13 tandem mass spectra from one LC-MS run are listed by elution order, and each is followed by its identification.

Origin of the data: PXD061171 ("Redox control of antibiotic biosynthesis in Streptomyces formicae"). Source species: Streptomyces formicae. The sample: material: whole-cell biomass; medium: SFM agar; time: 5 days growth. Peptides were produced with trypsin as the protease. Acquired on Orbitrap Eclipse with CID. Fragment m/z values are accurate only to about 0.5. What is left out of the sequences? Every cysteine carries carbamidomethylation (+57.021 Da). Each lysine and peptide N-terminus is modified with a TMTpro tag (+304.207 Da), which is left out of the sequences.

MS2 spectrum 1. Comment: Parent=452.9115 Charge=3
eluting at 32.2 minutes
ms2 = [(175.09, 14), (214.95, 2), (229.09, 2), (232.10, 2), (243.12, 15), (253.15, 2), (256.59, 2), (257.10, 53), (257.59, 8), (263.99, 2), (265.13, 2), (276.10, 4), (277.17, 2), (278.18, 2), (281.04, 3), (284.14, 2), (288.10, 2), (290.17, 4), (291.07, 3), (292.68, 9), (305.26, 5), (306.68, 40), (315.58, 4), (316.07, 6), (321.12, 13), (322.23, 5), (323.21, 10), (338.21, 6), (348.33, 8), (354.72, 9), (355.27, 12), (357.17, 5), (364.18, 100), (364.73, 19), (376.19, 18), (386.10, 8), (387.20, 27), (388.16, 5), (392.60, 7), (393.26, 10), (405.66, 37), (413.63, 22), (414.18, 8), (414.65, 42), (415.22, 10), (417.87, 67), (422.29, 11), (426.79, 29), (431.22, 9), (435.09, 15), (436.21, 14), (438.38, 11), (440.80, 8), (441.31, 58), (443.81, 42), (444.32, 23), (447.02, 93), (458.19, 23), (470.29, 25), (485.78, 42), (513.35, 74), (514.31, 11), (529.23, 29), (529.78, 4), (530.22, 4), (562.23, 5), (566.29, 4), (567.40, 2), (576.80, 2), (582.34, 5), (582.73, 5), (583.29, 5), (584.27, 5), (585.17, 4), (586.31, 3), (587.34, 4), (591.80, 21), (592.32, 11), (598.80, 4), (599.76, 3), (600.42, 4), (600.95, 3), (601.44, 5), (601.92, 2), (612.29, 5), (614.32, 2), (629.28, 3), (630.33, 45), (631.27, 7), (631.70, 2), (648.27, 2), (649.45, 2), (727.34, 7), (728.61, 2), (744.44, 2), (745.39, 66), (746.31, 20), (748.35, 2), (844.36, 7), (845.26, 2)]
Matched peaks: y1 (175.09), b2++ (257.10), y2 (290.17), b3++ or y6-H2O++ (306.68), a1 (348.33), b4++ or y7-H2O++ (364.18), b1 (376.19), y3 (387.20), y3 isotope (388.16), b5++ (414.65), prec-H2O+++ (447.02), y4 (458.19), b7++ (485.78), b2 (513.35), b2 isotope (514.31), y5 (529.23), b9++ (591.80), y6 (630.33), y6 isotope (631.27), y7 (745.39), y7 isotope (746.31), y8 (844.36), y8 isotope (845.26)
Top candidate: AHVDTAAPDR, almost certain
Modifications: only the fixed ones | Error: +0.6 ppm | From protein: Penicillin amidase (KY5_3385c, A0A291QA90) | Protein positions: 457-466

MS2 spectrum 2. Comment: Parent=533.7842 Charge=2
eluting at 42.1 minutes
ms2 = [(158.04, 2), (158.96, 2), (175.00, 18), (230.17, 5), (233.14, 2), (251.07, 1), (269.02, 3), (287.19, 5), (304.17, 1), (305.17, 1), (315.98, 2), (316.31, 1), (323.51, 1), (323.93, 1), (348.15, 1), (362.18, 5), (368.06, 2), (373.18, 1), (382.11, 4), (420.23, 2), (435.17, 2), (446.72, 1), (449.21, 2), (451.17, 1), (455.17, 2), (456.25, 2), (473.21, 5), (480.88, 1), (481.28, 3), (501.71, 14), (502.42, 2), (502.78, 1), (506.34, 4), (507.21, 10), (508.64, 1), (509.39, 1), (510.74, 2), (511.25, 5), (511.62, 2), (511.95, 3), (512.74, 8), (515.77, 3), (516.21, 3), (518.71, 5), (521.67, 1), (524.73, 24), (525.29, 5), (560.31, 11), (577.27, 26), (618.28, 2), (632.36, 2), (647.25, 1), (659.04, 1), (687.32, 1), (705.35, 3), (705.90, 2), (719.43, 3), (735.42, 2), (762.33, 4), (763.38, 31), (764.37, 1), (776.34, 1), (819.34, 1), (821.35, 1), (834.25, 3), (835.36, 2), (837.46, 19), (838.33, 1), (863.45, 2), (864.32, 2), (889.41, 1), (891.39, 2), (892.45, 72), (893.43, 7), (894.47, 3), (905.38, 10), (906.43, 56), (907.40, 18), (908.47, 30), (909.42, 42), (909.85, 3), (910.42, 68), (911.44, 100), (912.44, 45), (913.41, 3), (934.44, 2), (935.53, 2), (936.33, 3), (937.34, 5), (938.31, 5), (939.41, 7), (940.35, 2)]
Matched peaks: y1 (175.00), y2-NH3 (287.19), b1 (362.18), b2 (449.21), y3-NH3 (473.21), b3 (506.34), prec-H2O++ (524.73), b4 (577.27), y5 (618.28), y6 (705.35), b5 (763.38), b5 isotope (764.37), b6 (892.45), b6 isotope (893.43)
Top candidate: GSGAWER, almost certain
Modifications: only the fixed ones | Error: +1.0 ppm | From protein: L-fuco-beta-pyranose dehydrogenase (KY5_6304c, A0A291QIB2) | Protein positions: 229-235

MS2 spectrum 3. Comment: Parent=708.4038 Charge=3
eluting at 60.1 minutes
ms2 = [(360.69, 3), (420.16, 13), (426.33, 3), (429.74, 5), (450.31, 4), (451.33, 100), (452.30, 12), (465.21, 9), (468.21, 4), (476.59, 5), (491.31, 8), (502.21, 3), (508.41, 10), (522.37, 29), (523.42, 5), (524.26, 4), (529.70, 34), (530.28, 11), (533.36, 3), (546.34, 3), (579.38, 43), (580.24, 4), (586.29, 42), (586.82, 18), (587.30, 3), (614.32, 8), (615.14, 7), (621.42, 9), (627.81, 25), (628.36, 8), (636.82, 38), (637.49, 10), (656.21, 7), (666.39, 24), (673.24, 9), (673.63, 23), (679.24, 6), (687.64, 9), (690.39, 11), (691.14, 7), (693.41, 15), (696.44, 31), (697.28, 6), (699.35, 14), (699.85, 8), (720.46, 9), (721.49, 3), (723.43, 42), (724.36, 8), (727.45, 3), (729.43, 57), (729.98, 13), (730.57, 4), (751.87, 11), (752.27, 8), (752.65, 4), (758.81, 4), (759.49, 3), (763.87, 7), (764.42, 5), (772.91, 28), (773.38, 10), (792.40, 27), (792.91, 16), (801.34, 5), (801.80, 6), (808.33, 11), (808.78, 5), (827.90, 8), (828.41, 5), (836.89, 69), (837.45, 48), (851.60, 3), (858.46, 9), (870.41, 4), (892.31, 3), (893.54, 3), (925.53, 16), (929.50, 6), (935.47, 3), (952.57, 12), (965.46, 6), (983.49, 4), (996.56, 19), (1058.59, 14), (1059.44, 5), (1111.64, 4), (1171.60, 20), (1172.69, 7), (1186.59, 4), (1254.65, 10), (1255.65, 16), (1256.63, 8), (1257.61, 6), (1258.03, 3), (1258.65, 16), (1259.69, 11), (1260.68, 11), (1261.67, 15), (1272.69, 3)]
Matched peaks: y1 (451.33), y1 isotope (452.30), y2 (522.37), y2 isotope (523.42), b8++ (529.70), y8++ (533.36), y3 (579.38), y3 isotope (580.24), b9++ (586.29), b10-H2O++ (627.81), b10++ (636.82), y4 (666.39), b4-NH3 (699.35), b12-H2O++ (720.46), y5 (723.43), y5 isotope (724.36), b12++ (729.43), b13++ (772.91), b14-H2O++ (792.40), b15++ (836.89), b6 (858.46), b7 (929.50), y7-NH3 (935.47), y7 (952.57), b8 (1058.59), b8 isotope (1059.44), b9 (1171.60), b9 isotope (1172.69), b10 (1272.69)
Top candidate: VTNPAAAEITQGSGAK, almost certain
Modifications: only the fixed ones | Error: +0.8 ppm | From protein: PNPLA domain-containing protein (KY5_6746c, A0A291QJW7) | Protein positions: 113-128

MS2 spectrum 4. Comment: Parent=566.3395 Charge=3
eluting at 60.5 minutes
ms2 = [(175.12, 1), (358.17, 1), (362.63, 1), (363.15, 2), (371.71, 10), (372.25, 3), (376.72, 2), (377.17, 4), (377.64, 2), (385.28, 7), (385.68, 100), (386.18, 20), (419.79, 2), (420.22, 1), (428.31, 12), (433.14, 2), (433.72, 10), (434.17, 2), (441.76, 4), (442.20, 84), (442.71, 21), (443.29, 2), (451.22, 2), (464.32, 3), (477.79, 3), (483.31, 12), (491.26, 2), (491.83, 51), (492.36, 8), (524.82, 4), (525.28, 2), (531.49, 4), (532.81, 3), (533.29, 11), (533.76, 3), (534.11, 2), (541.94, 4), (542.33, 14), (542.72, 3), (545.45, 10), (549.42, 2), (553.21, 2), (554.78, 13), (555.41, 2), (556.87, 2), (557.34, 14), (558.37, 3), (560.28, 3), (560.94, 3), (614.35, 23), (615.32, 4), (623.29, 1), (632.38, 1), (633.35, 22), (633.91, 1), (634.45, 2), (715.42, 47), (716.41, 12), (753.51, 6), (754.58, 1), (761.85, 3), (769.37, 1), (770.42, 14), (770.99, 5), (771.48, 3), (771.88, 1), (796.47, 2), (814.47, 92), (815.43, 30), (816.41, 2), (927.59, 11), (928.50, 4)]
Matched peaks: b4++ (385.68), b5++ (442.20), y9++ (464.32), b6++ (491.83), y10++ (532.81), b7++ (542.33), y5 (557.34), y5 isotope (558.37), y6 (614.35), b3 (633.35), y7 (715.42), y7 isotope (716.41), b12++ (761.85), b4 (770.42), y8 (814.47), y8 isotope (815.43), y9 (927.59), y9 isotope (928.50)
Top candidate: LTNHIVTGPTAIR, almost certain
Modifications: only the fixed ones | Error: +0.6 ppm | From protein: 2-hydroxyhepta-2,4-diene-1,7-dioate isomerase (KY5_2588c, A0A291Q7V5) | Protein positions: 243-255

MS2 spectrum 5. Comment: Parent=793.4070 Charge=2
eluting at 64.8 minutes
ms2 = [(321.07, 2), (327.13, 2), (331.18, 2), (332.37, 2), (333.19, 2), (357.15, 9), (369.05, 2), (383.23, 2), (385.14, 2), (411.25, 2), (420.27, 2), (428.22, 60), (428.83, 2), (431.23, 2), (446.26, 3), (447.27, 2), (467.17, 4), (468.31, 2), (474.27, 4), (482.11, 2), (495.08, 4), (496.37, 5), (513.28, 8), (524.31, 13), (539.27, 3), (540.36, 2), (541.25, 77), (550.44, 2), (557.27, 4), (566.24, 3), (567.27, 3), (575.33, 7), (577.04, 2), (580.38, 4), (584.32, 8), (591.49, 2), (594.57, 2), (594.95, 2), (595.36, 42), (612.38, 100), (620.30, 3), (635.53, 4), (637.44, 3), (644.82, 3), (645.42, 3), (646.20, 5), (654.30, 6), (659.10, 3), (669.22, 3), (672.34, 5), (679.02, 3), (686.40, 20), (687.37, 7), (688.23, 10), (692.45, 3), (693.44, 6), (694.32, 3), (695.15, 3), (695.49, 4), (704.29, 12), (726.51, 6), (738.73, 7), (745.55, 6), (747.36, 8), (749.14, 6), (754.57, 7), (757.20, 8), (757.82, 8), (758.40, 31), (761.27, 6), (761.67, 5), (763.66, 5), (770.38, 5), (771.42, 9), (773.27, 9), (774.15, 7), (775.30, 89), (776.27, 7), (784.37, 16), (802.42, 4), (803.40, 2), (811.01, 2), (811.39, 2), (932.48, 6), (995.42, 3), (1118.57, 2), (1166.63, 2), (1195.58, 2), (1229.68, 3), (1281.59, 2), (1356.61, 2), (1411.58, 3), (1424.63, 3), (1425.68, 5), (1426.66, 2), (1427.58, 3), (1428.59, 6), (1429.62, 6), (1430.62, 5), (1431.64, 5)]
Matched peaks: y9++ (524.31), b2 (539.27), b3 (654.30), y6-H2O (686.40), y6 (704.29), prec-H2O++ (784.37), y8 (932.48), b6 (995.42), b8 (1195.58), b10 (1411.58)
Top candidate: YADEVIAESER, highly likely
Modifications: only the fixed ones | Error: +2.4 ppm | From protein: Lysine--tRNA ligase (lysS, A0A291QD73) | Protein positions: 15-25

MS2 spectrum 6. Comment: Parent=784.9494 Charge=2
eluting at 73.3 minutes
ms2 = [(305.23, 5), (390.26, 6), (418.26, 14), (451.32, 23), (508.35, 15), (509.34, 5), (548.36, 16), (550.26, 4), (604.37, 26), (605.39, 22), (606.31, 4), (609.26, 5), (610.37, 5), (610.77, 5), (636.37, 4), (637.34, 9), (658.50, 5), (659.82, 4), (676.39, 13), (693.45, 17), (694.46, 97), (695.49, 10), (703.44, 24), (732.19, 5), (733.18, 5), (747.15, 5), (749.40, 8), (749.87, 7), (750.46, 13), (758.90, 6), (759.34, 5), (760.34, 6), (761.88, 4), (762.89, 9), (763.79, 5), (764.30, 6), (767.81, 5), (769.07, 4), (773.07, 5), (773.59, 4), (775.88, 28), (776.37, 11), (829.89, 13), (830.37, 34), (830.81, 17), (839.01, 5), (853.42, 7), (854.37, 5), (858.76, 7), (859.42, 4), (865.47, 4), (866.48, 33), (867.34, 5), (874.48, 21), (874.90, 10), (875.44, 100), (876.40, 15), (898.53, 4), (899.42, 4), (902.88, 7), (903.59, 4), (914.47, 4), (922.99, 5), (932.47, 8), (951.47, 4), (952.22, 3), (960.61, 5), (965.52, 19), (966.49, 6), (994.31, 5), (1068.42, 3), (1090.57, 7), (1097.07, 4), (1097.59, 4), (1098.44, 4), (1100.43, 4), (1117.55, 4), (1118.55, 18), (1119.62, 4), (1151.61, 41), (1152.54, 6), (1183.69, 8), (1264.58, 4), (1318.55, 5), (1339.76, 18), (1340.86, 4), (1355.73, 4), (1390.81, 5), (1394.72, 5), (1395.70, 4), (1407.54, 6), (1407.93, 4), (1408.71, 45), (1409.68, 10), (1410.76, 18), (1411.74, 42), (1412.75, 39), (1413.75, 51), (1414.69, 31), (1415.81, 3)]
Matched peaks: a1 (390.26), b1 (418.26), y1 (451.32), b3 (604.37), y2 (637.34), y3-H2O (676.39), y3 (694.46), y3 isotope (695.49), b4 (703.44), prec-H2O++ (775.88), y5 (866.48), y5 isotope (867.34), b6 (875.44), b6 isotope (876.40), b7-H2O (914.47), b7 (932.47), y6 (965.52), y6 isotope (966.49), a8 (1090.57), b8 (1118.55), b8 isotope (1119.62), y8 (1151.61), y8 isotope (1152.54)
Top candidate: LGEVGDGWK, almost certain
Modifications: only the fixed ones | Error: -0.8 ppm | From protein: Putative acyl-CoA dehydrogenase (KY5_0787c, A0A291Q2U4) | Protein positions: 213-221

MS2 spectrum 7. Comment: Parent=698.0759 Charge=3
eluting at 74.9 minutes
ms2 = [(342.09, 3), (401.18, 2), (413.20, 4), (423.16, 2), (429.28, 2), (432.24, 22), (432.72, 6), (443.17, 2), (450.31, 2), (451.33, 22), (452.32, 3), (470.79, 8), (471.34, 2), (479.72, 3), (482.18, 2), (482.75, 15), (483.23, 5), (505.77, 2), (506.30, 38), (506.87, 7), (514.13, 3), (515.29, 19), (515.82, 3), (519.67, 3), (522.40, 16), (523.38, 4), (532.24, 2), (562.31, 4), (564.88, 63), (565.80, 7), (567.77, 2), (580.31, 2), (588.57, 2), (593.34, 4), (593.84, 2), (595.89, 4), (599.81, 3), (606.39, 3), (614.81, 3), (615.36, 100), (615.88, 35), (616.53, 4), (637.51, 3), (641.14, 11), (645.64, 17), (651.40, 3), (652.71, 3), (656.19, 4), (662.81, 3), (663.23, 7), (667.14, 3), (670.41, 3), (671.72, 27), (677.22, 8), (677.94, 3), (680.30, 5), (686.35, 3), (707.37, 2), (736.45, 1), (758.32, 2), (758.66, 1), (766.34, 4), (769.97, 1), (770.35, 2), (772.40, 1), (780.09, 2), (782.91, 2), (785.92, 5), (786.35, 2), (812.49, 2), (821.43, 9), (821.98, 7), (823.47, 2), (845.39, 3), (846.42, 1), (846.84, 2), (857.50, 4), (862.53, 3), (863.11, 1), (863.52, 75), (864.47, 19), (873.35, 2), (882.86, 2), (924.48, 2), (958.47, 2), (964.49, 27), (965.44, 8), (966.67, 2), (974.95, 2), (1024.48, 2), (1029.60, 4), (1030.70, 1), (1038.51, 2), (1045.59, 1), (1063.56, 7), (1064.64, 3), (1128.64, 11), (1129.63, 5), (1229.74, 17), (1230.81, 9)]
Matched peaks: y5++ or b2-NH3 (432.24), y1 (451.33), y1 isotope (452.32), b7-H2O++ (470.79), y6++ (482.75), b8-H2O++ (506.30), b8++ (515.29), y2 (522.40), y2 isotope (523.38), b3 (562.31), b9++ (564.88), b10++ (615.36), y3 (651.40), y4 (766.34), b13++ (785.92), b14++ (821.43), b6 (857.50), y5 (863.52), y5 isotope (864.47), y6 (964.49), y6 isotope (965.44), b8 (1029.60), b8 isotope (1030.70), y7 (1063.56), y7 isotope (1064.64), b9 (1128.64), b9 isotope (1129.63), b10 (1229.74), b10 isotope (1230.81)
Top candidate: SGLPVVTAVTPDEAK, almost certain
Modifications: only the fixed ones | Error: -0.7 ppm | From protein: Aminopeptidase N (KY5_3692c, A0A291QA87) | Protein positions: 244-258

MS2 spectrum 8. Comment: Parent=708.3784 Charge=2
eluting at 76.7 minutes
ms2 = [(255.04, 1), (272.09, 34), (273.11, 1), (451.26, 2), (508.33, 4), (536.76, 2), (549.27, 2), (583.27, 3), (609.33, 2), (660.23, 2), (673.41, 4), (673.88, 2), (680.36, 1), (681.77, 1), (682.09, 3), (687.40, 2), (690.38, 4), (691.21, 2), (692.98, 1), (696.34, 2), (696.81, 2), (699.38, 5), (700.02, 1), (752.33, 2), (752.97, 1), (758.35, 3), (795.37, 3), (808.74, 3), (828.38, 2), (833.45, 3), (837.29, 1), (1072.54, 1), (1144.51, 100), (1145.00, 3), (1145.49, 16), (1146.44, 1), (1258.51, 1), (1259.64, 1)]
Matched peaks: y2 (272.09), b2 (583.27), prec-H2O++ (699.38), b4 (795.37), y7 (833.45), b7 (1144.51)
Top candidate: YDLVSFDPR, highly likely
Modifications: only the fixed ones | Error: +0.4 ppm

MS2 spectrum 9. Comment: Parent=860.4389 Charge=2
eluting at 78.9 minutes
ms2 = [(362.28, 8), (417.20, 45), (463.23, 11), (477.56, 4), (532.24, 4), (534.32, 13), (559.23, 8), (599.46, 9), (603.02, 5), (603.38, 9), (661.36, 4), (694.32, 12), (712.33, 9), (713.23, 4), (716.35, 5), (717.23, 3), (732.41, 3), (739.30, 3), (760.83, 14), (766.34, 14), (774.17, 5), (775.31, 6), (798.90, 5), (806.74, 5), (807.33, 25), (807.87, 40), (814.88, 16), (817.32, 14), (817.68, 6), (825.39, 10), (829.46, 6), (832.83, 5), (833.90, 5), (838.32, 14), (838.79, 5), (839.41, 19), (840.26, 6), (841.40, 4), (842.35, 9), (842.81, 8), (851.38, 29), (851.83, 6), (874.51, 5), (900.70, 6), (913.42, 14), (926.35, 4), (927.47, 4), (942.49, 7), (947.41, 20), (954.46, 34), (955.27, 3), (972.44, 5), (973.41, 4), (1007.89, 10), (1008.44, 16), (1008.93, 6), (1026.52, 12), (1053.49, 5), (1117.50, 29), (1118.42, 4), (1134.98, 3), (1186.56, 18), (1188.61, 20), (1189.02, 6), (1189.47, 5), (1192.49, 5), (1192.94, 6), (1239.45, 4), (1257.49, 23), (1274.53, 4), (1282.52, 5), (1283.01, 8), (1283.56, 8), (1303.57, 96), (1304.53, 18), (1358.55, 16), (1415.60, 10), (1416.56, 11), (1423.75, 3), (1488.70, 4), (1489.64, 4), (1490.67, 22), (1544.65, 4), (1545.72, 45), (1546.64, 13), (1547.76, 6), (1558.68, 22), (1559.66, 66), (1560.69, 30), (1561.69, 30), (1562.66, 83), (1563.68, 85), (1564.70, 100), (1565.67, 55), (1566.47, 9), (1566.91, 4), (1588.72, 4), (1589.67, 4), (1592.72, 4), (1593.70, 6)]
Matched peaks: b1 (362.28), y3 (417.20), b2 (463.23), y4 (532.24), b3 (534.32), y5 (603.38), b4 (694.32), y6 (766.34), b5 (807.33), prec-H2O++ (851.38), y7 (913.42), b6 (954.46), b6 isotope (955.27), y8-H2O (1008.44), y8 (1026.52), b7 (1117.50), b7 isotope (1118.42), y9 (1186.56), b8 (1188.61), y10-H2O (1239.45), y10 (1257.49), b9 (1303.57), b9 isotope (1304.53), y11 (1358.55), b10 (1416.56), b11 (1545.72), b11 isotope (1546.64)
Top candidate: GTACLFYADLER, almost certain
Modifications: only the fixed ones | Error: +0.6 ppm | From protein: DUF2252 domain-containing protein (KY5_2043, A0A291Q5P5) | Protein positions: 51-62

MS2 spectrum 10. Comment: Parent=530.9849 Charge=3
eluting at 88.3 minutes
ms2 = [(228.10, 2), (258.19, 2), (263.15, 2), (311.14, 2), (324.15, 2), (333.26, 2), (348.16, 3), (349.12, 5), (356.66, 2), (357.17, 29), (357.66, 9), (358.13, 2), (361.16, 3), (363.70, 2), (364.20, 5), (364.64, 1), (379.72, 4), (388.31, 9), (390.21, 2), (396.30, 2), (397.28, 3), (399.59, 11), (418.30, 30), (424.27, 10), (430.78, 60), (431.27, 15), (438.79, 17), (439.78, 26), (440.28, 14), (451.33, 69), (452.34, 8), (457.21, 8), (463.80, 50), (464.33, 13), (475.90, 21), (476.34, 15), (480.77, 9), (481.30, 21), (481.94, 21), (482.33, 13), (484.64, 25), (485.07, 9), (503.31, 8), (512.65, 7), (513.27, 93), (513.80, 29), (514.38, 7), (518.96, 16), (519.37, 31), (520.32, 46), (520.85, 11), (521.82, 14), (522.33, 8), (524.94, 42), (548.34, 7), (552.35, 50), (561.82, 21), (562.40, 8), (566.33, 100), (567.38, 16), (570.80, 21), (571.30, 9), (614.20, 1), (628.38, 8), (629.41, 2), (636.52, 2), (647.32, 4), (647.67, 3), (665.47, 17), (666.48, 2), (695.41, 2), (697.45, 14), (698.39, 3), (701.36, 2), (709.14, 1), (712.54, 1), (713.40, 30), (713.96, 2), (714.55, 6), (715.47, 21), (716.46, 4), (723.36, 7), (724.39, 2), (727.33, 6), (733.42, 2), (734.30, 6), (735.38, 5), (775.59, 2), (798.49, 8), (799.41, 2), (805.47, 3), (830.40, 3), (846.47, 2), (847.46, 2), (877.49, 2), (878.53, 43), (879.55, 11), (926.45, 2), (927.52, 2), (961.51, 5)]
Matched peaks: y3++ (357.17), b1 (418.30), b5-H2O++ (430.78), y4++ (438.79), b5++ (439.78), y1 (451.33), y1 isotope (452.34), b6++ (513.27), prec-H2O+++ (524.94), y2-H2O (548.34), b7-H2O++ (561.82), y2 (566.33), y2 isotope (567.38), b7++ (570.80), b3 (628.38), b3 isotope (629.41), y3-H2O (695.41), b4-H2O (697.45), b4-H2O isotope (698.39), y3 (713.40), b4 (715.47), b4 isotope (716.46), b5 (878.53), b5 isotope (879.55)
Top candidate: LPLSYFDK, almost certain
Modifications: only the fixed ones | Error: +0.9 ppm

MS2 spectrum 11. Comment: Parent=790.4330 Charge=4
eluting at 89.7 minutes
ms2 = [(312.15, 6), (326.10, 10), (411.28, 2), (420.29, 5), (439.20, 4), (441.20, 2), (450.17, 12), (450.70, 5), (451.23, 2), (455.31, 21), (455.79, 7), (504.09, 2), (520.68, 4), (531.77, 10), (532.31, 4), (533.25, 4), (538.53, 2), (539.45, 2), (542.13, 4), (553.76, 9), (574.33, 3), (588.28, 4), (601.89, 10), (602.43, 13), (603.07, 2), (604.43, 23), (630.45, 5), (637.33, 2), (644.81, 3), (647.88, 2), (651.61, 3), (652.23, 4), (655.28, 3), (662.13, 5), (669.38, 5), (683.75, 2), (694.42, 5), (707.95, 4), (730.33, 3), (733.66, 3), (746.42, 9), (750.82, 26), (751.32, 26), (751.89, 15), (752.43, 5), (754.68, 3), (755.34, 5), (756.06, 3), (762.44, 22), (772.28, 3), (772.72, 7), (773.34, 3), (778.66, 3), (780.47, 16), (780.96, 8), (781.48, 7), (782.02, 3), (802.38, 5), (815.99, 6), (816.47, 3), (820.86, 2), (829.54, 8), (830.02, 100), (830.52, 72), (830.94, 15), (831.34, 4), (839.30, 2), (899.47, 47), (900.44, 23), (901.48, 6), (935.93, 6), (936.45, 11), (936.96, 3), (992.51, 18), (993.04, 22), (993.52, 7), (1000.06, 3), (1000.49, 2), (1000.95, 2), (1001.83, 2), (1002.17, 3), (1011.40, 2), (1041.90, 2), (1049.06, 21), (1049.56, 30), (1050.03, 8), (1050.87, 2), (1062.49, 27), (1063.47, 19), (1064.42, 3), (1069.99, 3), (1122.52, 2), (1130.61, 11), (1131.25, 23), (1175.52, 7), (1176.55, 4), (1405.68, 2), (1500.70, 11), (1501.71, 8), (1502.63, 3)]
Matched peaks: y2 (312.15), y7++ (450.17), b3++ (455.31), y8++ (531.77), y4 (542.13), b6++ (601.89), y5-H2O (637.33), y5 (655.28), y12++ or y20+++ (750.82), b10++ (780.47), y6 (802.38), b11++ (830.02), y7 (899.47), y7 isotope (900.44), b13++ (936.45), b14++ (993.04), b15++ (1049.56), y8 (1062.49), y8 isotope (1063.47), b16++ (1130.61), y9 (1175.52), y9 isotope (1176.55), y12 (1500.70), y12 isotope (1501.71)
Top candidate: TAKPPVGQDGVPDLIYPFLDDHR, almost certain
Modifications: only the fixed ones | Error: -0.9 ppm | From protein: Novel STAND NTPase 1 domain-containing protein (KY5_6430, A0A291QIR0) | Protein positions: 1175-1197

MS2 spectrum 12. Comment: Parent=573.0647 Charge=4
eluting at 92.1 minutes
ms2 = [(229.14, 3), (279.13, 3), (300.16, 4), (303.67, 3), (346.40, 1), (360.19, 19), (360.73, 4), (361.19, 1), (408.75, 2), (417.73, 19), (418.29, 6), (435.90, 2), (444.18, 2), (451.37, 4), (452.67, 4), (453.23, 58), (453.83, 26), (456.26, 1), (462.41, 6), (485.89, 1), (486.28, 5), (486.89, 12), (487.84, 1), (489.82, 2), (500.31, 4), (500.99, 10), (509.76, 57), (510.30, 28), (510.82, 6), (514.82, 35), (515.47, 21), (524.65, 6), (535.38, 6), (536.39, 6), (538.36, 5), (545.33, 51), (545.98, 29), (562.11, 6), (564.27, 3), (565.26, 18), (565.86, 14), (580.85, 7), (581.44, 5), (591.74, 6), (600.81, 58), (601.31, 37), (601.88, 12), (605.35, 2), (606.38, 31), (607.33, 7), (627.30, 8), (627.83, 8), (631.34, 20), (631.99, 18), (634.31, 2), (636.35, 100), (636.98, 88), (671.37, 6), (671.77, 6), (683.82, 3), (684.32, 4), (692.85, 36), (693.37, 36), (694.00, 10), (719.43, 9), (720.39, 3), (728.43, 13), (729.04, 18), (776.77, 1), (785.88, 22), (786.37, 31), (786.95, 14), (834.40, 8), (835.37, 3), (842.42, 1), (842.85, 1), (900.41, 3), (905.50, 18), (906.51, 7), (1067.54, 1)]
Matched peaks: b4++ (360.19), b5++ (417.73), y4 (500.31), y10++ (514.82), b2 (535.38), b8++ (545.33), y11++ (565.26), y12++ (600.81), b3 (606.38), b3 isotope (607.33), b10++ (631.34), y13++ (636.35), y14++ (693.37), b4 (719.43), b4 isotope (720.39), y15++ (728.43), y16++ (786.37), b5 (834.40), b5 isotope (835.37), b6 (905.50), b6 isotope (906.51)
Top candidate: TEALDALAATGTSLLGTSHR, almost certain
Modifications: only the fixed ones | Error: +0.0 ppm | From protein: Phosphoserine aminotransferase (serC, A0A291QAX7) | Protein positions: 26-45

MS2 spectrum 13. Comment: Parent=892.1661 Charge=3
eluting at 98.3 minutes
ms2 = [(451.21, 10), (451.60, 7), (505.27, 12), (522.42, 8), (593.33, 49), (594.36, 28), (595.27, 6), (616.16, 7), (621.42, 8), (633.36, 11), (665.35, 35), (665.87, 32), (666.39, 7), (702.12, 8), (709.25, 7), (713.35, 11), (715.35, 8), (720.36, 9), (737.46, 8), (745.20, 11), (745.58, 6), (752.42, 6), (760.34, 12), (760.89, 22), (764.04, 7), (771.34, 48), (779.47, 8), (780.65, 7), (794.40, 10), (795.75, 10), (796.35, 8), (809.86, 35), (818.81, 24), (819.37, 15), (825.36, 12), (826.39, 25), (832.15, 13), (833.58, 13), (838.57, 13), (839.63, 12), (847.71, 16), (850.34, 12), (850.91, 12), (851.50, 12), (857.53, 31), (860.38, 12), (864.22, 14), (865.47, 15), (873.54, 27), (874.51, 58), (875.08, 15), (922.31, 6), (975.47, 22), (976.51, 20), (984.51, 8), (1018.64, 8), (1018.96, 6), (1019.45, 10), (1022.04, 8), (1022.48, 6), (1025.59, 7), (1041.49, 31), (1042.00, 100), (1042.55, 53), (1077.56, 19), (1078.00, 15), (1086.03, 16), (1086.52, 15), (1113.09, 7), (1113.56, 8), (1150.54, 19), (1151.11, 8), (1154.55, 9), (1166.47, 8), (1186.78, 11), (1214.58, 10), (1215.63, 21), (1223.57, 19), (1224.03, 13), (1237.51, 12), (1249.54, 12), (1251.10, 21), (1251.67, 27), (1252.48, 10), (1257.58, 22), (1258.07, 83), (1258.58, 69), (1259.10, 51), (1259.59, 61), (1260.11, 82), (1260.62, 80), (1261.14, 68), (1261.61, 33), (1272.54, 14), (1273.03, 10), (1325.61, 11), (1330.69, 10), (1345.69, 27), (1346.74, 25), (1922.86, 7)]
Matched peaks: b2 (505.27), y5 (593.33), b3 (633.36), y12++ (665.35), b4 (720.36), b5 (833.58), b13++ (850.91), y8-H2O (860.38), b6-NH3 (873.54), y9 (975.47), b16++ (984.51), b7 (1018.64), y19++ (1022.04), b17++ (1042.00), y20++ (1086.03), y10-H2O (1113.56), y21++ (1150.54), b20++ (1215.63), b21++ (1251.10), b10 (1345.69), b10 isotope (1346.74)
Top candidate: AEQSLGQVLDVVRPVADTFVAR, almost certain
Modifications: only the fixed ones | Error: -0.4 ppm | From protein: Trypsin-co-occurring domain-containing protein (KY5_6429, A0A291QIT7) | Protein positions: 47-68